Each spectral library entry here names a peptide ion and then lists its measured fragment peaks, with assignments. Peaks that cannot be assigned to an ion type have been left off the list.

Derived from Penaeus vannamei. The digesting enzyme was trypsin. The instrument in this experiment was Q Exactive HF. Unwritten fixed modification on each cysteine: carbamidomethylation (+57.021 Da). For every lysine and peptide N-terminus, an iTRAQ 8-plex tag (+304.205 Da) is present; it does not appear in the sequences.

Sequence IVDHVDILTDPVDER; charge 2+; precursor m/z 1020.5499
<pre>
110.0715 : 7 (imm H)
158.0934 : 2 (y1-NH3)
175.1188 : 21 (y1)
287.1333 : 2 (y2-NH3)
304.1611 : 64 (y2)
312.1551 : 2 (internal DPV)
352.1632 : 3 (internal VDH)
390.2984 : 7 (a1)
418.2939 : 38 (b1)
419.1884 : 3 (y3)
517.3623 : 13 (b2)
598.2840 : 4 (y5-NH3)
615.3092 : 100 (y5)
632.3896 : 29 (b3)
730.3384 : 2 (y6)
769.4489 : 11 (b4)
831.3884 : 3 (y7)
868.5226 : 4 (b5)
944.4781 : 3 (y8)
983.5428 : 11 (b6)
1057.5493 : 8 (y9)
1096.6309 : 5 (b7)
1172.5844 : 5 (y10)
1209.7217 : 3 (b8)
1271.6599 : 3 (y11)
1408.7087 : 8 (y12)
1425.7917 : 10 (b10)
1523.7393 : 4 (y13)
1622.7925 : 4 (y14)
</pre>
Chance of being right: 99%